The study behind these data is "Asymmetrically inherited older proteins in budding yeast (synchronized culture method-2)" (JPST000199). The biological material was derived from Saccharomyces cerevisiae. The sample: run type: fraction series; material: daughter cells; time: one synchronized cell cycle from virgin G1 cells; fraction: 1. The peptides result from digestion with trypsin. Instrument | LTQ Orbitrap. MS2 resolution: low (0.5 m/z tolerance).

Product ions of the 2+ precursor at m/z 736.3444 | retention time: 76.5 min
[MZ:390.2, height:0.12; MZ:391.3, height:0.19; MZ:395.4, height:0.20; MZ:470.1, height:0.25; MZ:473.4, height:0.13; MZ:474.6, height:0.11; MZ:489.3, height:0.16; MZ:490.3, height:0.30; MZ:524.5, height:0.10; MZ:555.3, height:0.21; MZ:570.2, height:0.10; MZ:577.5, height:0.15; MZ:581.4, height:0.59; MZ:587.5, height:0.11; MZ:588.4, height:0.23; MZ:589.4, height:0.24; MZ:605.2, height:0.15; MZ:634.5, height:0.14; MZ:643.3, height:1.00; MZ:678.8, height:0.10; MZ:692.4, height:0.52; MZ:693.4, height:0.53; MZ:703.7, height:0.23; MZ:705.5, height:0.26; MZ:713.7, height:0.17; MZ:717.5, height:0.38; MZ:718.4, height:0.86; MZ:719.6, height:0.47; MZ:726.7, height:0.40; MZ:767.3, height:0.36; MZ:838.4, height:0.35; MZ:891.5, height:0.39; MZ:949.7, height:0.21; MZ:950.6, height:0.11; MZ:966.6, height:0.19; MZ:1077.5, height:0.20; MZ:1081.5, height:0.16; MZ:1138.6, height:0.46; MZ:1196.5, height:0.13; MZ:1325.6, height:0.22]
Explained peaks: y3 +LEK[+6.0201] = 395.4, y4 +E = 524.5, y5 +G = 581.4, y6 +W = 767.3, y7 +A = 838.4, y8 +Q = 966.6, y9 +D = 1081.5, y10 +G = 1138.6, y10++ = 570.2, y11++ +F = 643.3, y12++ +A = 678.8, b4 = 391.3, b7 +DQA = 705.5, b8 +W = 891.5, b10 +GE = 1077.5, y11-H2O++ or b6 = 634.5
Top candidate: DAFGDQAWGELEK[+6.0201], probability 99%
Calculated monoisotopic mass: 1470.6723 Da
Precursor mass error: +1.4 ppm
Matched intensity: 43%
Bond coverage: 10 of 12
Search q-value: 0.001
From protein: Glyoxylate reductase 1 (GOR1, P53839)
Position in protein: 13-25
Neutral mass: 1470.674 Da
Order not shown by the fragments: L11-K13